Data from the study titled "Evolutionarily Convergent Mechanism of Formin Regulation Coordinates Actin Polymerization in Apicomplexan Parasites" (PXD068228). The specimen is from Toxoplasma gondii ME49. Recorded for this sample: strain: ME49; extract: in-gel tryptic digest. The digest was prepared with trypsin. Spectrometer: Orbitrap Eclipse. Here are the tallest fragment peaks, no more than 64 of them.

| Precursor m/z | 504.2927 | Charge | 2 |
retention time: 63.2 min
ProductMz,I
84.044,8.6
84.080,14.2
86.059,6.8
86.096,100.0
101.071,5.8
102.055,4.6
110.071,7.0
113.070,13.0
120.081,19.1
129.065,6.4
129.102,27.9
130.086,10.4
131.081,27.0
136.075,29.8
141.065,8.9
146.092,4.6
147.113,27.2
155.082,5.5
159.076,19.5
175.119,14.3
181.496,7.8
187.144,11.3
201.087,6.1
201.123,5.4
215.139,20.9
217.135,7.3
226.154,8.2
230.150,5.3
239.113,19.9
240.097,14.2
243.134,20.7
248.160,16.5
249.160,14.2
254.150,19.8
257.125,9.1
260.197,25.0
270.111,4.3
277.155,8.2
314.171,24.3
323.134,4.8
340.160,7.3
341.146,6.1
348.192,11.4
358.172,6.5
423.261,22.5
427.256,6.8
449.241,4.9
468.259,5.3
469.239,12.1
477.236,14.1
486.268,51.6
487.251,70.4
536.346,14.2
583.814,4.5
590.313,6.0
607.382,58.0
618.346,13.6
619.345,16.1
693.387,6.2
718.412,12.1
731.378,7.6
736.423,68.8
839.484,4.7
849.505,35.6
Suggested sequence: GTLEALYLK (prob. 0.99)
Formula: C47H78N10O14
Precursor error: +0.9 ppm
Neutral mass: 1006.571 Da
Residues whose order the peaks leave open: G1-T2
Peak identities: 147.11: y1 +K, 260.20: y2 +L, 423.26: y3 +Y, 536.35: y4 +L, 607.38: y5 +A, 736.42: y6 +E, 849.51: y7 +L, 159.08: b2 +GT, 129.10: y1-H2O, 130.09: y1-NH3, 718.41: y6-H2O, 141.07: b2-H2O, 254.15: b3-H2O, 131.08: a2, 187.14: TL-CO internal, 201.09: EA internal, 215.14: TL internal, 243.13: LE internal, 249.16: LY-CO internal, 277.16: LY internal, 314.17: LEA internal, 348.19: ALY internal, 427.26: LEAL internal, 477.24: EALY internal, 84.04: immonium E-H2O, 84.08: immonium K-NH3, 86.10: immonium L/I, 102.06: immonium E, 136.08: immonium Y